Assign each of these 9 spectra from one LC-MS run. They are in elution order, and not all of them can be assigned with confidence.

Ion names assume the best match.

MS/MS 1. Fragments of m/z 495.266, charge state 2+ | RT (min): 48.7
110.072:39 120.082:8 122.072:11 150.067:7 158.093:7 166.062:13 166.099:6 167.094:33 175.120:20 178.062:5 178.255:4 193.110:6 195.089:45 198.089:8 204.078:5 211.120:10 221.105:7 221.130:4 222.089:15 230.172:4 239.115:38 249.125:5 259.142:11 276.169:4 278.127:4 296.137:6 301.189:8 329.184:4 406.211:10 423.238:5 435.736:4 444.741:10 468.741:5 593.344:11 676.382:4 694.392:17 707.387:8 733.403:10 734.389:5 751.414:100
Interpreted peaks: imm H (110.072); imm F (120.082); y1-NH3 (158.093); int(HG-CO) (167.094); y1 (175.120); int(HG) (195.089); a2 (211.120); b2-H2O (221.105); int(FT-CO) (221.130); b2 (239.115); int(FT) (249.125); y2-NH3 (259.142); y2 (276.169); b3-H2O (278.127); b3 (296.137); int(GTGL) (329.184); y3-NH3 (406.211); y3 (423.238); y8-H2O++ (435.736); y8++ (444.741); y5 (593.344); y6-H2O (676.382); y6 (694.392); y7-H2O (733.403); y7-NH3 (734.389); y7 (751.414)
Candidates:
  THGTGLFTR, probability 0.99
Elemental formula: C43H68N14O13 | Bonds covered: 7 of 8 | Protein's organism: Desulfitobacterium hafniense

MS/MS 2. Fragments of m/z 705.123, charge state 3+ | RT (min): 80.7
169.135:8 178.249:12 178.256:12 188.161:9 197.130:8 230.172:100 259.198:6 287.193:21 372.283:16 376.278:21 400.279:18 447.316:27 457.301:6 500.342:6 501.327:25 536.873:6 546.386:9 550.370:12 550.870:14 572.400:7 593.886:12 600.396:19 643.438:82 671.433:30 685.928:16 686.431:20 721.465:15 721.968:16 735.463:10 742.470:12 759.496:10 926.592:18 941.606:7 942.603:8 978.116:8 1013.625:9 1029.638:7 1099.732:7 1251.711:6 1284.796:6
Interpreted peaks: int(VP-CO) (169.135); int(VP) (197.130); intact tag (230.172); a1 (259.198); b1 (287.193); a2 (372.283); y1 (376.278); b2 (400.279); y2 (447.316); int(AAK[TMT6plex]) (500.342); b3 (501.327); y3 (546.386); b7++ (550.370); b7++ M+1 (550.870); a4 (572.400); b8++ (593.886); b4 (600.396); y4 (643.438); b5 (671.433); b10++ (685.928); b10++ M+1 (686.431); y10++ (721.465); y10++ M+1 (721.968); b11++ (735.463); b6 (742.470); y7 (926.592); y8 (1013.625); b7 (1099.732)
Candidates:
  [TMT6plex]-GITVAAK[TMT6plex]SPSVPVAK[TMT6plex] as its M+1 isotope, probability 0.99
Elemental formula: C88[13C]12H173N20[15N]3O25 | Bonds covered: 13 of 14 | Protein's organism: Desulfitobacterium hafniense

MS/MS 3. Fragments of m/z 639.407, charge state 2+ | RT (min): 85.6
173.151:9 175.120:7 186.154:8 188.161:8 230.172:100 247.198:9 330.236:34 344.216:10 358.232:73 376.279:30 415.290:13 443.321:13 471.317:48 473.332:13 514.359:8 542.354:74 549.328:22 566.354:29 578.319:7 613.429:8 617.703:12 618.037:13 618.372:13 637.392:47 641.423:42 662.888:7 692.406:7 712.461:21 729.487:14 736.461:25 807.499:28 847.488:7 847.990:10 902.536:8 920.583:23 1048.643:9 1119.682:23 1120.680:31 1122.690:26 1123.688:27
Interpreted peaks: intact tag (230.172); a1 (330.236); b1 (358.232); y1 (376.279); a2 (443.321); b2 (471.317); a3 (514.359); b3 (542.354); y2-NH3 (549.328); y2 (566.354); a4 (613.429); y3 (637.392); b4 (641.423); b5 (712.461); y4 (736.461); y5 (807.499); b6 (902.536); y6 (920.583)
Candidates:
  [TMT6plex]-QLAVAW[Trp->Kynurenin]K[TMT6plex], probability 0.90
Elemental formula: C54[13C]8H102N12[15N]2O14 | Bonds covered: 6 of 6 | Protein's organism: Desulfitobacterium hafniense

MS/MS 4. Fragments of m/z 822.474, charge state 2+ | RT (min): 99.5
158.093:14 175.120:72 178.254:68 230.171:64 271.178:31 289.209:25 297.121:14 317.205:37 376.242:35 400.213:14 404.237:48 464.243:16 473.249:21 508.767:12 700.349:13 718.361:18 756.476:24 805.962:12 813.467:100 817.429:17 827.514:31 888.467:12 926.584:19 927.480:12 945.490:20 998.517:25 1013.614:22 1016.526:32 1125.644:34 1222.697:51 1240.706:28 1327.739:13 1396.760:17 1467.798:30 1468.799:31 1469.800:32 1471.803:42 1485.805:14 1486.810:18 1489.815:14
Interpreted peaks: y1-NH3 (158.093); y1 (175.120); intact tag (230.171); y2-NH3 (271.178); a1 (289.209); b1 (317.205); a2 (376.242); b2 (404.237); b5-H2O (700.349); b5 (718.361); y8 (756.476); precursor-H2O++ (813.467); b6 (817.429); y9 (827.514); b7 (888.467); y10 (926.584); b8-H2O (927.480); b8 (945.490); b9-H2O (998.517); y11 (1013.614); b9 (1016.526); y13-H2O (1222.697); y13 (1240.706); y14 (1327.739)
Candidates:
  [TMT6plex]-SSP[Oxidation]NSVAGALAGVLR, probability 0.75

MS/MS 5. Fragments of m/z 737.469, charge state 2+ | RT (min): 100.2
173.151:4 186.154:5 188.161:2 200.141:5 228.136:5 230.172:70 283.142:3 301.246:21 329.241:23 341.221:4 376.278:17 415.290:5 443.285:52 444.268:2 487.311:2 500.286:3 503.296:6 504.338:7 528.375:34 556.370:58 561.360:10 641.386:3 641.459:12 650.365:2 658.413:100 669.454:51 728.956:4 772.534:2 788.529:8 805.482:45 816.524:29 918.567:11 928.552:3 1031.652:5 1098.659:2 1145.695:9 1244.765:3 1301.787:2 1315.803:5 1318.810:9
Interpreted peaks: int(NL-CO) (200.141); int(NL) (228.136); intact tag (230.172); int(PGQ) (283.142); a1 (301.246); b1 (329.241); int(NLI) (341.221); y1 (376.278); a2 (415.290); b2 (443.285); y2-NH3 (487.311); y2 (504.338); a3 (528.375); b3 (556.370); y3 (561.360); y4-NH3 (641.386); a4 (641.459); y4 (658.413); b4 (669.454); precursor-NH3++ (728.956); a5 (788.529); y5 (805.482); b5 (816.524); y6 (918.567); y7 (1031.652); b8 (1098.659); y8 (1145.695)
Candidates:
  [TMT6plex]-VNLIFPGQK[TMT6plex], probability 0.99
Elemental formula: C64[13C]8H118N14[15N]2O16 | Bonds covered: 8 of 8 | Protein's organism: Desulfitobacterium hafniense

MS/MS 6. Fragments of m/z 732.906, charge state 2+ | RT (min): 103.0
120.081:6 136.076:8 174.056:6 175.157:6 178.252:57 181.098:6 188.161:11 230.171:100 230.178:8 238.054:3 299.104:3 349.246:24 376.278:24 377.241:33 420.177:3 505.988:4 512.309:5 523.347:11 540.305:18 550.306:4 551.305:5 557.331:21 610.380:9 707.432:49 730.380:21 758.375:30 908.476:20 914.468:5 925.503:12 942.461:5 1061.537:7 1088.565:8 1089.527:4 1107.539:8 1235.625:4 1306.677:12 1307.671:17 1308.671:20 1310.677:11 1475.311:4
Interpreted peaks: imm F (120.081); imm Y (136.076); intact tag (230.171); a1 (349.246); y1 (376.278); b1 (377.241); a2 (512.309); y2 (523.347); b2 (540.305); y3 (610.380); y4 (707.432); a3 (730.380); b3 (758.375); y5-NH3 (908.476); a5 (914.468); y5 (925.503); b5 (942.461); a6 (1061.537); y6 (1088.565); b6 (1089.527)
Candidates:
  [TMT6plex]-FYW[Dioxidation]PSFK[TMT6plex], probability 0.90
Elemental formula: C68[13C]8H103N11[15N]2O16 | Bonds covered: 6 of 6 | Protein's organism: Desulfitobacterium hafniense

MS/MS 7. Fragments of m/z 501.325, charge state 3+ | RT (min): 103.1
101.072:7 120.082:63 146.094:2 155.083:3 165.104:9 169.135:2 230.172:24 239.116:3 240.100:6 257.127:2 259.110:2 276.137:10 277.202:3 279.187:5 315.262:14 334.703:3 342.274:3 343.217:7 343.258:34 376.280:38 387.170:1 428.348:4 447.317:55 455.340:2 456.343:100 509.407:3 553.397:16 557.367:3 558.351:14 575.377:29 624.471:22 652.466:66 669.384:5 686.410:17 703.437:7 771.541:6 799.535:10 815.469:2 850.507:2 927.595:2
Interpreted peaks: imm Q (101.072); imm F (120.082); intact tag (230.172); int(QQ) (257.127); int(FQ) (276.137); a1 (315.262); b1 (343.258); y1 (376.280); a2 (428.348); y2 (447.317); b2 (456.343); b3 (553.397); y3-H2O (557.367); y3-NH3 (558.351); y3 (575.377); a4 (624.471); b4 (652.466); y4-NH3 (686.410); y4 (703.437); a5 (771.541); b5 (799.535); y5 (850.507); b6 (927.595)
Candidates:
  [TMT6plex]-ILPVFQQAK[TMT6plex], probability 0.99
Elemental formula: C66[13C]8H122N14[15N]2O16 | Bonds covered: 8 of 8 | Protein's organism: Desulfitobacterium hafniense

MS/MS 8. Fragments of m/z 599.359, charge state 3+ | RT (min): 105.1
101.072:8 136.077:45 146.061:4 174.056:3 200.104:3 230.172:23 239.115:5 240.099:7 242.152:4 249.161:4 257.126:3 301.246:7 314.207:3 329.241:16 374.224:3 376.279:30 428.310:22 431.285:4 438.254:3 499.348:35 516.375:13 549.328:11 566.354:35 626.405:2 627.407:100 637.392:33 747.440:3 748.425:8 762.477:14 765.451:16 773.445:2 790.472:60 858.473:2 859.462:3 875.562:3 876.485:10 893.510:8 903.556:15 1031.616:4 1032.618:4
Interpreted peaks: imm Q (101.072); imm Y (136.077); int(AQ) (200.104); intact tag (230.172); int(LQ) (242.152); int(QQ) (257.126); a1 (301.246); b1 (329.241); y1 (376.279); b2 (428.310); b3 (499.348); y2-NH3 (549.328); y2 (566.354); b4 (627.407); y3 (637.392); y4-H2O (747.440); y4-NH3 (748.425); a5 (762.477); y4 (765.451); b5-NH3 (773.445); b5 (790.472); a6 (875.562); y5-NH3 (876.485); y5 (893.510); b6 (903.556); b7 (1031.616); b7 M+1 (1032.618)
Candidates:
  [TMT6plex]-VVAQYLQQAW[Trp->Kynurenin]K[TMT6plex], probability 0.90
Elemental formula: C78[13C]8H136N18[15N]2O21 | Bonds covered: 10 of 10 | Protein's organism: Desulfitobacterium hafniense

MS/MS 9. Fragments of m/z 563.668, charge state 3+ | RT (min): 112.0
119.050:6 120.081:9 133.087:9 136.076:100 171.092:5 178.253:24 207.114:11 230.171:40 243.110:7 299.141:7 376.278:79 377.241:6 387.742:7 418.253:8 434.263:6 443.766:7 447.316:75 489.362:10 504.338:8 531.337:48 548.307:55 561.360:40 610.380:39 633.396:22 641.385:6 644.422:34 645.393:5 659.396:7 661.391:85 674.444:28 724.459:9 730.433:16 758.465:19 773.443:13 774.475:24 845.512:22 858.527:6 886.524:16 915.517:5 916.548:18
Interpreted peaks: imm F (120.081); imm Y (136.076); intact tag (230.171); y1 (376.278); b1 (377.241); b2 (434.263); y2 (447.316); b3 (548.307); y3 (610.380); a4 (633.396); b4 (661.391); y4 (773.443); b5 (774.475); b6 (845.512); y6 (915.517); b7 (916.548)
Candidates:
  [TMT6plex]-FGNILAAYYAK[TMT6plex], probability 0.99
Elemental formula: C76[13C]8H127N15[15N]2O19 | Bonds covered: 10 of 10 | Protein's organism: Desulfitobacterium hafniense

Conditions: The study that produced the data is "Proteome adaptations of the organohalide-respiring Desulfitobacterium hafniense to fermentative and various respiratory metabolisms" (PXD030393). The sample was obtained from Desulfitobacterium hafniense DCB-2. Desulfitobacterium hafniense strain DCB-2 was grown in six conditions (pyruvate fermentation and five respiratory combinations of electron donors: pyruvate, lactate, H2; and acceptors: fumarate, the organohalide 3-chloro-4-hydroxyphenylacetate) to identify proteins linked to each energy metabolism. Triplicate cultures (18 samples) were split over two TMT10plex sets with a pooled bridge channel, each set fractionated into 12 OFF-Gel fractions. Conditions of this sample: strain: DCB-2; material: cells; extract: OFF-Gel peptide fraction; fraction: 12. The sample was digested using trypsin. Fragmentation was carried out by HCD, with Orbitrap Fusion Lumos as the instrument.